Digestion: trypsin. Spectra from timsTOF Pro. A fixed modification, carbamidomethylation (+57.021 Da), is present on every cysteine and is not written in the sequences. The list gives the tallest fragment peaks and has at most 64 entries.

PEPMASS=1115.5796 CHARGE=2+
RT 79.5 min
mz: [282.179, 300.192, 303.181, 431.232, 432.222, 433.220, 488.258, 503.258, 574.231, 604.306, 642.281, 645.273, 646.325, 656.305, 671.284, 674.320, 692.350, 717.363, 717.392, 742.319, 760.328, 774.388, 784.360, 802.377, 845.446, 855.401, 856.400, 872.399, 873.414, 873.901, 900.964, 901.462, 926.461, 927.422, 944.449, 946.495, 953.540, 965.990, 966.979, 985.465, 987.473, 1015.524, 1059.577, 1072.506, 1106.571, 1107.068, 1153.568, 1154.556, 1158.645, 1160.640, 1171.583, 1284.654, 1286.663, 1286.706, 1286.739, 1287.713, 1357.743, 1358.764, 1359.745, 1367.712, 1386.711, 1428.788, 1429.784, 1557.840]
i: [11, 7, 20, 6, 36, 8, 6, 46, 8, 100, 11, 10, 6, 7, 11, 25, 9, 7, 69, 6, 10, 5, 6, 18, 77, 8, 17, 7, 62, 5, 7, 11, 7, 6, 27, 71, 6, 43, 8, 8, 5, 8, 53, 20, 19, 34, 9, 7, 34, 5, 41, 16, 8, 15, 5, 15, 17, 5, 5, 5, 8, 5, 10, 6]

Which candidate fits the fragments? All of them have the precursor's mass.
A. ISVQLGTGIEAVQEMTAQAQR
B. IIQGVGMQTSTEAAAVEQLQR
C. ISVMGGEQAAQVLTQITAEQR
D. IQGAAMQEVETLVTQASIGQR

Which one? C, ISVMGGEQAAQVLTQITAEQR.

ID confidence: 99%
Fragment matches:
282.179,b3-18
300.192,b3
303.181,y2
431.232,b4
432.222,y3
488.258,b5
503.258,y4
604.306,y5
646.325,a7
656.305,b7-18
674.320,b7
717.392,y6
774.388,a8
784.360,b8-18
802.377,b8
845.446,y7
855.401,b9-18
856.400,b9-17
873.414,b9
927.422,b10-17
944.449,b10
946.495,y8
965.990,y18(2+)
1015.524,y19(2+)
1059.577,y9
1072.506,b11
1106.571,precursor-18(2+)
1107.068,precursor-17(2+)
1153.568,b12-18
1154.556,b12-17
1158.645,y10
1171.583,b12
1284.654,b13
1286.706,y11
1287.713,y11 M+1
1357.743,y12
1367.712,b14-18
1428.788,y13